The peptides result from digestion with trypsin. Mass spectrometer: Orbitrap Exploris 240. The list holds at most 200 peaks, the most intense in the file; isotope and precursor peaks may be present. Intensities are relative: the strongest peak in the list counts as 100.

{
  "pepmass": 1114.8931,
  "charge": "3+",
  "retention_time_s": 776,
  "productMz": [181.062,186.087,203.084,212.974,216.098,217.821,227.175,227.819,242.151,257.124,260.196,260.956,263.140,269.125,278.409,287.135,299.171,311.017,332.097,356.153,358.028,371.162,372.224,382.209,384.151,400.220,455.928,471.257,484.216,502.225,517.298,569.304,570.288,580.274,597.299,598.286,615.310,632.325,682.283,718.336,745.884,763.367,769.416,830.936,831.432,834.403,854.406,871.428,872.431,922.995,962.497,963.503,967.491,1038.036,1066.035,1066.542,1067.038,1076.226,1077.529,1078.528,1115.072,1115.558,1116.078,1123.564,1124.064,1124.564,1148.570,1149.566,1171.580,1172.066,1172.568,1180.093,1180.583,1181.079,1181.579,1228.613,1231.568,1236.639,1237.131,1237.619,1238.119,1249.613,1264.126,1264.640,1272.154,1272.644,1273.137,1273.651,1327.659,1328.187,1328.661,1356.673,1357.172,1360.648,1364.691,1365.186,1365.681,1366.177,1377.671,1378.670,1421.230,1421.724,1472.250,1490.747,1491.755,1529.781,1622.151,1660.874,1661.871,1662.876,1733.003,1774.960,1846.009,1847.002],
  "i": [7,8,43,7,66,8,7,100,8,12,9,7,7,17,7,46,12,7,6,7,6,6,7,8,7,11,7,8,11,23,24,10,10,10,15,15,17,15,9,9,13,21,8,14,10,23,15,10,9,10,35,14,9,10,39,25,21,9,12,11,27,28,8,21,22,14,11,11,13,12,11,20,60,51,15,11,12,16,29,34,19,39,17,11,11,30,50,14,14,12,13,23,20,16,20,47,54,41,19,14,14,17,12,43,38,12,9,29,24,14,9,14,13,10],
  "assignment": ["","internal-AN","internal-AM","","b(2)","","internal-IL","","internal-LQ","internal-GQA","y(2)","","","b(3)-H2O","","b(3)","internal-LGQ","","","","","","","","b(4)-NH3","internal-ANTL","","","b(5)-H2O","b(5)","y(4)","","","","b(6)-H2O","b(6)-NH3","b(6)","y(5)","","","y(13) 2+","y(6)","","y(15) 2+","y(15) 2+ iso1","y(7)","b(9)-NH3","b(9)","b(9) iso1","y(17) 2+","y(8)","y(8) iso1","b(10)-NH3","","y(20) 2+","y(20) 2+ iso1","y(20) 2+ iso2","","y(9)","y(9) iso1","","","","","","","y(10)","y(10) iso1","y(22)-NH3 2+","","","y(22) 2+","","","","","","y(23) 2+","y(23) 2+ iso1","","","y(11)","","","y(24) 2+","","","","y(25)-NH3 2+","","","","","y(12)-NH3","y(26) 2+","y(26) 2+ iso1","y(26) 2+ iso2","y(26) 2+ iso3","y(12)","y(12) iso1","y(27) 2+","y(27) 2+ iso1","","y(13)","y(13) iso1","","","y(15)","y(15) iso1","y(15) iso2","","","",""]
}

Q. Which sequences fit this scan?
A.
1. SQANTLGQAINNGNDALGILQTADKAMDEQLK [very strong, 99%]

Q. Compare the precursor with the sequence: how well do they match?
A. A theoretical m/z of 1114.8913 puts the error at +1.6 ppm.